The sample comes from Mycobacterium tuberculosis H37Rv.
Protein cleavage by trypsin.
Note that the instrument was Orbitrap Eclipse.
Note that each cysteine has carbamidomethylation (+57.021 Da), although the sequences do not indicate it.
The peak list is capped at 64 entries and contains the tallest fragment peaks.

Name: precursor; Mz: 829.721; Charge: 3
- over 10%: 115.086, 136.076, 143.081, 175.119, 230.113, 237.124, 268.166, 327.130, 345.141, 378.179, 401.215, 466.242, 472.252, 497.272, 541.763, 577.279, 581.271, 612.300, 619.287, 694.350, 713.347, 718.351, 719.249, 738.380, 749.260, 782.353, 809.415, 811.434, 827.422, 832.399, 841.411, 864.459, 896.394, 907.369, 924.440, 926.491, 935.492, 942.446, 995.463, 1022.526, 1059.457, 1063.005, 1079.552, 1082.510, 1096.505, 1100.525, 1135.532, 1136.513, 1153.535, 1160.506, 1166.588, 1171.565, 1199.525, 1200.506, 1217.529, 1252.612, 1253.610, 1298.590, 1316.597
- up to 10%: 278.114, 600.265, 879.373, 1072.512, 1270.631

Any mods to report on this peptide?
Yes, this peptide has oxidation on M20.

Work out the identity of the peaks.
175.12	y(1) +R
401.22	y(3) +PE
472.25	y(4) +A
619.29	y(5) +M[+15.9949]
782.35	y(6) +Y
896.39	y(7) +N
1059.46	y(8) +Y
1160.51	y(9) +T
1217.53	y(10) +G
1316.60	y(11) +V
143.08	b(2) +AA
230.11	b(3) +S
345.14	b(4) +D
612.30	b(7) +PGL
713.35	b(8) +T
841.41	b(9) +Q
942.45	b(10) +T
1100.53	b(12) +GT
1171.57	b(13) +A
1270.63	b(14) +V
718.35	y(6)-CH4SO
832.40	y(7)-CH4SO
879.37	y(7)-NH3
995.46	y(8)-CH4SO
1096.51	y(9)-CH4SO
1153.54	y(10)-CH4SO
1199.53	y(10)-H2O
1200.51	y(10)-NH3
600.27	y(10)-H2O++
1298.59	y(11)-H2O
1063.01	y(20)-H2O++
327.13	b(4)-H2O
924.44	b(10)-H2O
1082.51	b(12)-H2O
1252.61	b(14)-H2O
1253.61	b(14)-NH3
115.09	a(2)
268.17	int. PGL
278.11	int. YN
497.27	int. PGLTQ
136.08	immonium Y

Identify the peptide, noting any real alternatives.
AASDPGLTQTGTAVGTYNYM[+15.9949]APER (high)

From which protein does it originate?
Serine/threonine-protein kinase PknD (pknD, P9WI79), residues 162 to 185.

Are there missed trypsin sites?
Zero.